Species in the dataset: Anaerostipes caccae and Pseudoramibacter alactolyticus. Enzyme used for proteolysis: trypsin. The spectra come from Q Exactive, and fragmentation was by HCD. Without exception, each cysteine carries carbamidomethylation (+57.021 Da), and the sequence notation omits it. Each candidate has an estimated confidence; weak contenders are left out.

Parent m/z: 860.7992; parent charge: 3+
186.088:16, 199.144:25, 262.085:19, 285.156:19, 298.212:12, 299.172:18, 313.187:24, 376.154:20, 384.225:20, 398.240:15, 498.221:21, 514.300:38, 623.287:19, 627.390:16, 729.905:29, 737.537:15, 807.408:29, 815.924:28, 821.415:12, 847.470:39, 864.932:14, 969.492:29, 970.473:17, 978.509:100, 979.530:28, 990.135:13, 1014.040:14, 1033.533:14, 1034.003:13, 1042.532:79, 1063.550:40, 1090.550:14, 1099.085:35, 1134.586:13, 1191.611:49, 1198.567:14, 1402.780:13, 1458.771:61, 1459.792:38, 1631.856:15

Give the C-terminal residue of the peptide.
Residue: arginine (R).

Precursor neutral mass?
2579.376 Da, from (m/z − 1.00728) × 3.

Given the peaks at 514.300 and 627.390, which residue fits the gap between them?
The gap equals 113.090 and corresponds to leucine or isoleucine (L/I), which has a residue mass of 113.084.

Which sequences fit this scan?
VVNALGAPIDGN(deam)GPIKTDGYLPIER [fairly high]

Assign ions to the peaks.
m/z 514.300: y4
m/z 627.390: y5
m/z 847.470: y7
m/z 1063.550: y9
m/z 1458.771: y13
m/z 729.905: y13(2+)
m/z 815.924: y15(2+)
m/z 978.509: y18(2+)
m/z 1014.040: y19(2+)
m/z 1042.532: y20(2+)
m/z 1099.085: y21(2+)
m/z 1134.586: y22(2+)
m/z 1191.611: y23(2+)
m/z 199.144: b2
m/z 313.187: b3
m/z 384.225: b4
m/z 807.408: y15-NH3(2+)
m/z 864.932: y16-NH3(2+)
m/z 969.492: y18-H2O(2+)
m/z 1033.533: y20-H2O(2+)
m/z 1034.003: y20-NH3(2+)
m/z 1090.550: y21-NH3(2+)
m/z 186.088: int NA
m/z 285.156: int VNA
m/z 299.172: int NAL
m/z 398.240: int VNAL
m/z 498.221: int PIDGN(deam)